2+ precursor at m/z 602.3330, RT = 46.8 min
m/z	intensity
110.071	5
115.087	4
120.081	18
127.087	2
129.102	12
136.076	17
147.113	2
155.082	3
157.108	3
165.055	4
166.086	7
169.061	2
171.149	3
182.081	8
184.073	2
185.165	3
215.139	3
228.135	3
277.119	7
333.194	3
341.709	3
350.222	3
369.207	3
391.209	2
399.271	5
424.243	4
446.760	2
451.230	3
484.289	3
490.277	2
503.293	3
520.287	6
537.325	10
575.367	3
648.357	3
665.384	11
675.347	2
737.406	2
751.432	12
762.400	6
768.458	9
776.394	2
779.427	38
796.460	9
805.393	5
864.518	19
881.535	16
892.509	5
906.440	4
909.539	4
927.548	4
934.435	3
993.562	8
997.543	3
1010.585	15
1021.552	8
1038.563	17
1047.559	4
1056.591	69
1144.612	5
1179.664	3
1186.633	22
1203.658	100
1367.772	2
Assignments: y(1) at 166.086; y(8) at 1047.559; b(5) 2+ at 341.709; b(6) at 796.460; b(7) at 909.539; y(2)-H2O at 277.119; b(3)-NH3 at 424.243; b(4)-NH3 at 537.325; b(5)-NH3 at 665.384; b(5)-NH3 2+ at 333.194; b(6)-NH3 at 779.427; b(7)-NH3 at 892.509; b(7)-NH3 2+ at 446.760; b(8)-NH3 at 1021.552; a(6) at 768.458; precursor at 1203.658; F immonium at 120.081
Peptide: RQRLQNLEF
Assignment confidence: 0.99
Modifications: none | Molecular formula: C52H86N18O15 | Calculated monoisotopic mass: 1202.6520 Da | Precursor mass error: -0.5 ppm | Intensity explained: 42% | Source protein: Periplakin (PPL, O60437) | Position in protein: 854-862 | Taxon: Homo sapiens | Stretches of unproven order: Q2-Q5

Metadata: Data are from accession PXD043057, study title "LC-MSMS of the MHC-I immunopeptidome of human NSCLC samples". Organism(s): Homo sapiens. Sample conditions: material: lung tumor tissue; clinical group: non-small cell lung carcinoma; extract: MHC class I immunoprecipitation (W6/32), eluted peptides. Proteolytic digestion was not part of the sample preparation. For these measurements the instrument was orbitrap.